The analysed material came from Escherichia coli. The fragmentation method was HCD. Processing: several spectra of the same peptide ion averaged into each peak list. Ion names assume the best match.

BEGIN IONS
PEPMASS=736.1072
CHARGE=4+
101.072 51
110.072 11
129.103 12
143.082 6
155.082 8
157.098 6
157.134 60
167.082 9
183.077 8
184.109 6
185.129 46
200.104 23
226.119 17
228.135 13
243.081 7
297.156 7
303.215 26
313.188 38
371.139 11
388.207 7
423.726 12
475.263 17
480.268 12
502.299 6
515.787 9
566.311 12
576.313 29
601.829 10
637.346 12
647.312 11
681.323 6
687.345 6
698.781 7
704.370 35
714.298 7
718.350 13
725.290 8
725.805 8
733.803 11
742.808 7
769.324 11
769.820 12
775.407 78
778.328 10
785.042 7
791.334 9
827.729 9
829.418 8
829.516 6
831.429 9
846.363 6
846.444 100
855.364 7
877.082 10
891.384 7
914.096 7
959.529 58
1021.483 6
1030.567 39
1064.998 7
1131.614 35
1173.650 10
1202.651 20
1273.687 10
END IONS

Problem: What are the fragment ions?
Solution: y2 303.215; y4 475.263; y5 576.313; y6 704.370; y7 775.407; y7(2+) 388.207; y8 846.444; y8(2+) 423.726; y9 959.529; y9(2+) 480.268; y10 1030.567; y10(2+) 515.787; y11 1131.614; y11(2+) 566.311; y12 1202.651; y12(2+) 601.829; y13 1273.687; y13(2+) 637.346; y20(2+) 1021.483; y20(3+) 681.323; y21(2+) 1064.998; y25(3+) 877.082; b2 185.129; b3 313.188; y1-H2O 129.103; y6-NH3 687.345; y8-NH3 829.418; a2 157.134; int(AA) 143.082; int(AQ) 200.104; Imm-Q 101.072; Imm-H 110.072

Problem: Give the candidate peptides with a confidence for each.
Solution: LAQMQQLSHQDDDSAAATALAAQTGDRK (confidence 0.99)